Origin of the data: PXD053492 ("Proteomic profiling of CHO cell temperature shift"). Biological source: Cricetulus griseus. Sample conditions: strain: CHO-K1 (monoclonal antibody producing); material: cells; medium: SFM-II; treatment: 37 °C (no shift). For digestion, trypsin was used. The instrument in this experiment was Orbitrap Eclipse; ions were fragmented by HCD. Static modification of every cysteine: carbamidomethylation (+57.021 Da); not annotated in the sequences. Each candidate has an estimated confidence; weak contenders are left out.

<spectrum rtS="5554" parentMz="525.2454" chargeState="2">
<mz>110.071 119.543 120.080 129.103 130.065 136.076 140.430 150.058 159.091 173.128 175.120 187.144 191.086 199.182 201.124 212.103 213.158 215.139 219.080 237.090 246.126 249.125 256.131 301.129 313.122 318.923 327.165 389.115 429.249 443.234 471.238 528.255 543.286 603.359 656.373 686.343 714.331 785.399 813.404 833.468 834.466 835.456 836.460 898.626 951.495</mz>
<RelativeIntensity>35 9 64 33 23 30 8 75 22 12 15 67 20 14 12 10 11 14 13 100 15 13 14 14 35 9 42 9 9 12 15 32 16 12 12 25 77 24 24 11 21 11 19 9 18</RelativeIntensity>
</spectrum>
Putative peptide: HYGIGWVSM
Probability correct: 99%
Formula: C49H68N12O12S; Monoisotopic mass: 1048.4800 Da; Mass error: -3.6 ppm; Share of listed intensity explained: 43%; Bonds covered: 6 of 8; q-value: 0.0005; Observed mass: 1048.476 Da; Peptide ends: one end was not made by the enzyme; Residues the ladder does not order: H1-Y2, G3-I4
Peaks accounted for: 110.071 is Imm-H, 136.076 is Imm-Y, 150.058 is y1, 159.091 is Imm-W, 219.080 is y2-18, 237.090 is y2, 301.129 is b2, 471.238 is b4, 528.255 is b5, 686.343 is a6, 714.331 is b6, 813.404 is b7